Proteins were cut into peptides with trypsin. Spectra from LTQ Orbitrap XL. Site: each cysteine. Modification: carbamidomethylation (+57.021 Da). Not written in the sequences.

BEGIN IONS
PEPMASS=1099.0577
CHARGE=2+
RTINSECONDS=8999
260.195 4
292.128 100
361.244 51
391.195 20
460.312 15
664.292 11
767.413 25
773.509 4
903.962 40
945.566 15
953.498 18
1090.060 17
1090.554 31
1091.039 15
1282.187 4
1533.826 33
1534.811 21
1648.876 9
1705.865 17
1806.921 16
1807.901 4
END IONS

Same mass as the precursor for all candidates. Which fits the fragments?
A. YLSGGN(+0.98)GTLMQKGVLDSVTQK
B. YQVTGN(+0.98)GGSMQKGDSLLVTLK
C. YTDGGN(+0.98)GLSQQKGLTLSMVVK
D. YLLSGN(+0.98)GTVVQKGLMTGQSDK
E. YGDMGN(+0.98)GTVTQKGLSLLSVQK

B fits best.

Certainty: 0.99
Peak annotations: 260.20 -> y2; 292.13 -> b2; 361.24 -> y3; 391.20 -> b3; 460.31 -> y4; 664.29 -> b6; 767.41 -> y15++; 773.51 -> y7; 903.96 -> y18++; 945.57 -> y9; 953.50 -> y19++; 1090.06 -> precursor-H2O++; 1090.55 -> precursor-NH3++; 1533.83 -> y15; 1648.88 -> y16; 1705.87 -> y17; 1806.92 -> y18